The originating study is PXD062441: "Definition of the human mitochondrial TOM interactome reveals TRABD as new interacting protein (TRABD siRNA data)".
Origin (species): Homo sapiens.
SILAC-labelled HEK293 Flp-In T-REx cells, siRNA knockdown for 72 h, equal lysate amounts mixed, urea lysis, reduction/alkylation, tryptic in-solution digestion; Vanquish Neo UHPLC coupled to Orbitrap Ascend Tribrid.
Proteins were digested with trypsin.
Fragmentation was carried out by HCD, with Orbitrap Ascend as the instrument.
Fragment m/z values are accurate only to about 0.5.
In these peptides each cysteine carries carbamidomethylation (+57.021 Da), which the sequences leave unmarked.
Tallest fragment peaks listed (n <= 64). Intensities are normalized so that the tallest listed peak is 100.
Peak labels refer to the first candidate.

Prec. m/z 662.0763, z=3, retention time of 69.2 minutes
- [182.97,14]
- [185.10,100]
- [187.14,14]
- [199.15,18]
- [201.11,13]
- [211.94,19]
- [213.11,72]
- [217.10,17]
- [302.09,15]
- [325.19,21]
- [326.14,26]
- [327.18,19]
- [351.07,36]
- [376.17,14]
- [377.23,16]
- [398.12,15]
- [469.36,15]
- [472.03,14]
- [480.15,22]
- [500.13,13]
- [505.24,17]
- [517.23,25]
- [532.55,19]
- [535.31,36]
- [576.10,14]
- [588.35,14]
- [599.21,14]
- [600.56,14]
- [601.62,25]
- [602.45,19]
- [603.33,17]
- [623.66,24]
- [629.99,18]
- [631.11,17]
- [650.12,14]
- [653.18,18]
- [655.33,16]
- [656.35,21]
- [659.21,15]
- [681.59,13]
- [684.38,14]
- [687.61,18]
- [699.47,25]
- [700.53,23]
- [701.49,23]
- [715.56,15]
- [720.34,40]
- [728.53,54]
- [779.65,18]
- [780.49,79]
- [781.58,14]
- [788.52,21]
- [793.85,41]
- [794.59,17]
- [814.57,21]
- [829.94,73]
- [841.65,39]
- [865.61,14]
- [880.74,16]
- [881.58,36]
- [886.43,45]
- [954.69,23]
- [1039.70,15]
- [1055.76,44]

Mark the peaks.
mz,ion
325.19,y3
535.31,y5
728.53,y7
841.65,y8
954.69,y9
1055.76,y10
659.21,y12^2
780.49,y15^2
829.94,y16^2
886.43,y17^2
213.11,b2
326.14,b3
185.10,a2
656.35,precursor-18^3

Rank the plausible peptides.
VLLVGADNFTLLGK(+8)PLLGK(+8), probability 99%

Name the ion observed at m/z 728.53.
m/z: 728.53 | Ion: y7 | Description: the last 7 residues (GKPLLGK), charge 1+